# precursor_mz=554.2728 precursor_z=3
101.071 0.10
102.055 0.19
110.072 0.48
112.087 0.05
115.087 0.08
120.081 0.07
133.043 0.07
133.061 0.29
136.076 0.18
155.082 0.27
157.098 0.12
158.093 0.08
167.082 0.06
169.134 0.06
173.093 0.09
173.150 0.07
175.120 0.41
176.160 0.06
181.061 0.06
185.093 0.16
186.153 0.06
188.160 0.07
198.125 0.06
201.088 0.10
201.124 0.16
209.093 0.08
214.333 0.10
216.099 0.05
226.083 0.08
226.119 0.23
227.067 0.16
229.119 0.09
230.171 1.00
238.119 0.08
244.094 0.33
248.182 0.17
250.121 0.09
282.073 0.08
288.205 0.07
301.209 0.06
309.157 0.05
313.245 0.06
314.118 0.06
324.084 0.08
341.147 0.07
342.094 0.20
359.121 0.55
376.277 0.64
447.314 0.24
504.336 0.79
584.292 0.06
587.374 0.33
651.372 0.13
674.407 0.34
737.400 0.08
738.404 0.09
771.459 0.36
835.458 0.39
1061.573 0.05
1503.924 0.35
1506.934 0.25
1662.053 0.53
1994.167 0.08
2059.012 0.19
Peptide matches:
#1 DQDLEPGAPSM(+15.99)GAK(+229.16) (99%)
Error: -0.7 ppm
Explained intensity: 52%
Bond coverage: 8 of 13
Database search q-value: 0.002
Protein: Bifunctional glutamate/proline--tRNA ligase (EPRS1, P07814)
Residues: 1464-1477
Taxon: Homo sapiens
Observed mass: 1659.797 Da
Order taken from the database: D1-Q2, L4-A8
Annotation:
101.071	imm Q
102.055	imm E
216.099	a2
226.083	b2-H2O
226.119	int. PGA
227.067	b2-NH3
230.171	intact tag
244.094	b2
342.094	b3-NH3
359.121	b3
376.277	y1
447.314	y2
504.336	y3
587.374	y4-CH4SO
651.372	y4
674.407	y5-CH4SO
738.404	y5
771.459	y6-CH4SO
835.458	y6

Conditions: Organism of origin: Homo sapiens. Conditions of this sample: strain: iPSC line with NKX2-1 GFP and SFTPC tdTomato reporters; material: iPSC-derived alveolar epithelial type 2 cells; genotype: doxycycline-inducible KRAS G12D in AAVS1; extract: whole proteome; tmt mix: doxycycline vs vehicle. The digesting enzyme was trypsin. The instrument was Q Exactive HF-X. Multiply charged fragments may be listed at their singly charged m/z, since the data were charge-deconvoluted.